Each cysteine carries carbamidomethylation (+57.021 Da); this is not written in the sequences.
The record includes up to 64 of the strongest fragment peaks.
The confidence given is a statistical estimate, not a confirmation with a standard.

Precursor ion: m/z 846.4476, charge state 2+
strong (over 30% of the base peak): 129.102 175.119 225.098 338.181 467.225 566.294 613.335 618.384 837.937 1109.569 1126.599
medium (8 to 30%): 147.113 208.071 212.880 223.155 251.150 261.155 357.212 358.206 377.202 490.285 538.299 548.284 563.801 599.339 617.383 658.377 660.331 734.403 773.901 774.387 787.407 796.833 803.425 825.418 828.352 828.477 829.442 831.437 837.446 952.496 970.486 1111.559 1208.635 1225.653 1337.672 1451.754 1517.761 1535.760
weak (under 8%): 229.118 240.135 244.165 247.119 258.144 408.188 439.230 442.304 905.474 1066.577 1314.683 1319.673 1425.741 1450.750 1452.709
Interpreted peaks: 175.119 [y1], 658.377 [y5], 787.407 [y6], 1126.599 [y9], 563.801 [y9(2+)], 1225.653 [y10], 613.335 [y10(2+)], 734.403 [y12(2+)], 225.098 [b2], 338.181 [b3], 467.225 [b4], 566.294 [b5], 905.474 [b8], 1517.761 [b13], 1109.569 [y9-NH3], 1208.635 [y10-NH3], 1337.672 [y11-NH3], 1450.750 [y12-NH3], 548.284 [b5-H2O], 439.230 [a4], 538.299 [a5], 837.446 [prec-H2O(2+)], 837.937 [prec-NH3(2+)], 223.155 [internal HL-CO], 229.118 [internal EV], 251.150 [internal HL], 1451.754 [y12-NH3 iso1]
Possible sequences:
1) SHLEVPLEENVNRR [99%]
Error: +3.3 ppm; Bonds covered: 7 of 13; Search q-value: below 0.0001; Protein match: Coiled-coil domain-containing protein 124 (CCDC124, Q96CT7); Protein positions: 122-135; Observed mass: 1690.881 Da

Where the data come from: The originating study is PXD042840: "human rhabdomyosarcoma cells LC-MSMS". The sample comes from Homo sapiens. Sample conditions: run type: blank. Enzyme used for proteolysis: trypsin. Acquisition details: instrument Q Exactive HF, fragmentation HCD.